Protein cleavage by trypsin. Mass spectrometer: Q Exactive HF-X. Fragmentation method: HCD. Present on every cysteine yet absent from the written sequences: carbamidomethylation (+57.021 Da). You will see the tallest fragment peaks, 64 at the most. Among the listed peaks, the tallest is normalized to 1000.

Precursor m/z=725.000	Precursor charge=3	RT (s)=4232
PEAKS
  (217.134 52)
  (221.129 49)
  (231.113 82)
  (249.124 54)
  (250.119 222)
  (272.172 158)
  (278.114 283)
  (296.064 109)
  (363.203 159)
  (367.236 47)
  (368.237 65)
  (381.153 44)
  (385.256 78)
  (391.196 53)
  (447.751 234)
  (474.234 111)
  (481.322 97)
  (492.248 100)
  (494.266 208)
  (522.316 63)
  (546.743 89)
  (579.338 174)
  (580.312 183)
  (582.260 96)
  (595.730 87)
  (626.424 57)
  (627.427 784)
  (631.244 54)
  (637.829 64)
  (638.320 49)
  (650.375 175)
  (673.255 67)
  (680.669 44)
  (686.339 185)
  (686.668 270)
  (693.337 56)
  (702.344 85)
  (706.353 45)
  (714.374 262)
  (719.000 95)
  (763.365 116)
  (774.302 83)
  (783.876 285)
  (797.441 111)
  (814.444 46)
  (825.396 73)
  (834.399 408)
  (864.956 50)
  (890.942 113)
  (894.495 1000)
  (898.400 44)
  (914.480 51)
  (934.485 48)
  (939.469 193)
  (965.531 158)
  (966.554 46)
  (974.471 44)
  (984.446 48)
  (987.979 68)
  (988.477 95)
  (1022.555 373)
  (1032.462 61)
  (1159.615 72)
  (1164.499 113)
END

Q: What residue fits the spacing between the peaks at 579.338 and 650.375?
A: The peaks are 71.037 apart, matching alanine (A) with residue mass 71.037.

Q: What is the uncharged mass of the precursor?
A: Taking the proton mass 1.00728 off the m/z and then multiplying by 3 gives 2171.978 Da.

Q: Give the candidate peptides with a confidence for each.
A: QS[Phospho]PLTYEDHGAPFAGHLPR (confidence 99%)

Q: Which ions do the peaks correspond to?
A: {"272.172": "y(2)", "296.064": "b(2)", "381.153": "int DHGA", "385.256": "y(3)", "447.751": "y(8)^2", "522.316": "y(4)", "579.338": "y(5)", "580.312": "y(11)^2", "595.730": "b(10)-H2O^2", "631.244": "b(11)-H2O^2", "637.829": "y(12)^2", "650.375": "y(6)", "693.337": "y(13)-H2O^2", "702.344": "y(13)^2", "719.000": "precursor-H2O^3", "783.876": "y(14)^2", "797.441": "y(7)", "825.396": "y(15)-H2O^2", "834.399": "y(15)^2", "890.942": "y(16)^2", "894.495": "y(8)", "939.469": "y(17)^2", "965.531": "y(9)", "1022.555": "y(10)", "1159.615": "y(11)"}

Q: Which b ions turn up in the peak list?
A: b2.

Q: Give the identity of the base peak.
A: The m/z 894.495 peak is y(8), meaning the last 8 residues (PFAGHLPR), charge 1+.

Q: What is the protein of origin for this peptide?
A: Nuclear receptor corepressor 2 (NCOR2, Q9Y618), residues 1538 to 1556.

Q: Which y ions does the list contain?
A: y2, y3, y4, y5, y6, y7, y8, y9, y10, y11, y12, y13, y14, y15, y16 and y17.